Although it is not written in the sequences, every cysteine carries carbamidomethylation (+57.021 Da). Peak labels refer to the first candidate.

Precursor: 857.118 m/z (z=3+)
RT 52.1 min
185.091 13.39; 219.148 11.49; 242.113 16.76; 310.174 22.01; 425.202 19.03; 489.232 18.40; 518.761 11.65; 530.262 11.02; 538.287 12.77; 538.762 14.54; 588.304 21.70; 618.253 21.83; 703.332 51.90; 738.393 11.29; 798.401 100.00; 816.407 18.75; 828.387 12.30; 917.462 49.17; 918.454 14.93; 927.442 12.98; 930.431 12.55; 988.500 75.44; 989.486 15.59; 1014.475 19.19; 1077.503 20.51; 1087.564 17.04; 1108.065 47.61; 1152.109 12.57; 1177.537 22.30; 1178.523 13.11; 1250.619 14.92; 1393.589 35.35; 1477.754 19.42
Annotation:
ion	m/z
y5	588.30
y6 +D	703.33
y7 +I	816.41
y8 +T	917.46
y9 +A	988.50
y10 +V	1087.56
y11 +Y	1250.62
y14 +GGI	1477.75
y21^2+	1108.07
y7-18	798.40
internal PS	185.09
internal GPS	242.11
Match: LGPSPTGFVHVGGIYVATIDQDVAR (strong)
Intensity explained: 56%
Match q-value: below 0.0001
Organism: Amycolatopsis mediterranei
Neutral mass: 2568.332 Da
Order taken from the database: L1-S4, P5-V11, G12-I14, Q21-R25

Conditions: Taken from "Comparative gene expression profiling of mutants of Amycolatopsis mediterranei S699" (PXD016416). The sample was obtained from Amycolatopsis mediterranei S699. Digestion enzyme: trypsin. Measured on Q Exactive.